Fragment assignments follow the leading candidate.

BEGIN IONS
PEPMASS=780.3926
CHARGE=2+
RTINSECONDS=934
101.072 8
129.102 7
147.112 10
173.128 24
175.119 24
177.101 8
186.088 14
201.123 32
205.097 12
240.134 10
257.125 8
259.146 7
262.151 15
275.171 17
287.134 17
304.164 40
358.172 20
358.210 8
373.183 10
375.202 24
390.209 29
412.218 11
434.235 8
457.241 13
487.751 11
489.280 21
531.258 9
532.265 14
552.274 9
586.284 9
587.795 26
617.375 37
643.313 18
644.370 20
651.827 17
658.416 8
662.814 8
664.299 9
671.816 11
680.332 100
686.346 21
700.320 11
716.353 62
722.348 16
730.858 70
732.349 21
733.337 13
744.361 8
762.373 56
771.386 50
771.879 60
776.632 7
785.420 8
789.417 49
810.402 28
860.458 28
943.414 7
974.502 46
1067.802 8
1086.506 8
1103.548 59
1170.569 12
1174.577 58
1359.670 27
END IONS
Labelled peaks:
ion	m/z
y13^2+	680.332
y14^2+	730.858
p-NH3^2+	771.879
y10	1103.548
y11	1174.577
p-H2O^2+	771.386
y7	789.417
y9	974.502
y5	617.375
b2	201.123
y3	390.209
y8	860.458
y13	1359.670
y11^2+	587.795
y1	175.119
a2	173.128
y4	489.280
internal-TGQA	358.172
y12-NH3^2+	643.313
y12^2+	651.827
internal-TGQ	287.134
y14-NH3^2+	722.348
y2	262.151
internal-GQ	186.088
b5	457.241
b12	1170.569
y9^2+	487.751
y13-NH3^2+	671.816
b7	700.320
b3-H2O	240.134
y3-NH3	373.183
y10^2+	552.274
b6	586.284
immonium Q	101.072
internal-GQA	257.125
y10-NH3	1086.506
b10	943.414
ID: VTGQAENAGDKVQSR, confident
Chemical formula: C62H106N22O25; Monoisotopic mass: 1558.7699 Da; Bonds covered: 13 of 14; Protein: Uncharacterized protein (AXG93_1478s1080, A0A176VNK7); Position in protein: 180-194; Protein's organism: Marchantia polymorpha; Order taken from the database: G9-D10

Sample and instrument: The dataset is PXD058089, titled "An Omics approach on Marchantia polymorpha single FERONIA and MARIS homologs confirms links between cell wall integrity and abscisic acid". Sample source (organism): Marchantia polymorpha. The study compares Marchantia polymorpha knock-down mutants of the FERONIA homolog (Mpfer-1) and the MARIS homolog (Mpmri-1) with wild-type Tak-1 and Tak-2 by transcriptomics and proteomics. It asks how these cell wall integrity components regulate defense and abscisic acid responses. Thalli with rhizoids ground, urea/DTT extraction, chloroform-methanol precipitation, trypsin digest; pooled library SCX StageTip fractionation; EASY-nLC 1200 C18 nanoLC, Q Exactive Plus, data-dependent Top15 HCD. Experimental condition: run type: fraction series; material: thallus with rhizoids; pooled conditions: Tak-1, Tak-2, Mpfer-1, Mpmri-1; extract: strong cation exchange fractionation; fraction: SCX fraction 5. Proteolytic enzyme: trypsin. Instrument: Q Exactive Plus (fragmentation by HCD).